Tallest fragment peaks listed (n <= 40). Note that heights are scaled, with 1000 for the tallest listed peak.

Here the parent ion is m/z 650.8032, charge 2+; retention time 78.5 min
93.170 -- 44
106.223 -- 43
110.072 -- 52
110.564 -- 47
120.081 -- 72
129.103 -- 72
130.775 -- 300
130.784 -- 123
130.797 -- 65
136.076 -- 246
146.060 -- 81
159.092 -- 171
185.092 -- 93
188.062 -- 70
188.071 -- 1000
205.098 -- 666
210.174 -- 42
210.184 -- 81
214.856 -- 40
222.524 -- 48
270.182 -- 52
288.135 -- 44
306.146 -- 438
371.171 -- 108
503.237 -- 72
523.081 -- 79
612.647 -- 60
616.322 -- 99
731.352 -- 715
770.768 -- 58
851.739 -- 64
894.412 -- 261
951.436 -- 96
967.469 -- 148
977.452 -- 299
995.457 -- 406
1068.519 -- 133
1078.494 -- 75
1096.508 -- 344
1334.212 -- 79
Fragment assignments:
136.08	Imm-Y
159.09	Imm-W
205.10	y1
288.14	y2-H2O
306.15	y2
503.24	b4
616.32	b5
731.35	b6
894.41	b7
967.47	a8
977.45	b8-H2O
995.46	b8
1068.52	a9
1078.49	b9-H2O
1096.51	b9
Sequences that fit: {"RSMQLDYTTW": "very high, 99%"}
Mods: none; Molecular formula: C57H85N15O18S; Monoisotopic mass: 1299.5918 Da; Error: +0.1 ppm; Explained intensity: 59%; Source protein: Sperm-associated antigen 5 (SPAG5, Q96R06); Organism: Homo sapiens; Order not shown by the fragments: R1-Q4

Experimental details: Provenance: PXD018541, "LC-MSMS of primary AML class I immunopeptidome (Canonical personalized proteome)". The sample was sourced from Homo sapiens. The sample: material: leukemic blasts; clinical group: acute myeloid leukemia; extract: MHC class I peptides. Which protease was used? None; the peptides were measured undigested. The peptides were measured on Q Exactive HF.